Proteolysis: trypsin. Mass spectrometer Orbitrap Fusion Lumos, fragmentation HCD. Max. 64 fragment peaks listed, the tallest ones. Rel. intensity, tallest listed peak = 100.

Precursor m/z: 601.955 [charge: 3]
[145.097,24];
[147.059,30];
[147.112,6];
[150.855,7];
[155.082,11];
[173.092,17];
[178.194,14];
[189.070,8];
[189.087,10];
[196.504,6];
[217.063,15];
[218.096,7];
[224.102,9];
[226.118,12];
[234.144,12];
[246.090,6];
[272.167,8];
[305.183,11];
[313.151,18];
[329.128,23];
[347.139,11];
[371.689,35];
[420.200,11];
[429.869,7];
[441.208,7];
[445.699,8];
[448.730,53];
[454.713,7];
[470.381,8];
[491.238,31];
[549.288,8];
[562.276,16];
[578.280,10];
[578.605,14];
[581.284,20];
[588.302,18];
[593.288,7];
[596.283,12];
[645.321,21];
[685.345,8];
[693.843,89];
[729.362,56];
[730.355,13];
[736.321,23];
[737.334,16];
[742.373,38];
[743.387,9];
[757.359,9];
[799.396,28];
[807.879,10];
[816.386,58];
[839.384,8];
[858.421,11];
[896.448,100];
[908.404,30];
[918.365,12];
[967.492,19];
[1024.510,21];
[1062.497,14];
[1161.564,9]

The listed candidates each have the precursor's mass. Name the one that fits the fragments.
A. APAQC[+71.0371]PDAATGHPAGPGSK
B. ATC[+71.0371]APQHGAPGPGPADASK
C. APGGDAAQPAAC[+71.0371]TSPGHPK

Candidate B: ATC[+71.0371]APQHGAPGPGPADASK.

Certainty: probable, 90%
Ions assigned:
- 896.448: y10
- 693.843: y15^2+
- 816.386: y17^2+
- 729.362: y16^2+
- 448.730: y10^2+
- 742.373: y8
- 371.689: y8^2+
- 491.238: y5
- 908.404: b9
- 799.396: y9
- 145.097: a2
- 329.128: b3-18
- 1024.510: y12
- 645.321: y7
- 581.284: y13^2+
- 967.492: y11
- 588.302: y6
- 173.092: b2
- 1062.497: b11
- 226.118: int PQ
- 234.144: y2
- 596.283: p-17^3+
- 420.200: int PQHG
- 347.139: b3
- 155.082: b2-18
- 305.183: y3
- 807.879: y17-17^2+
- 1161.564: y13
- 445.699: b9-18^2+
- 454.713: b9^2+
- 218.096: int C[+71.0371]A-28
- 246.090: int C[+71.0371]A
- 147.112: y1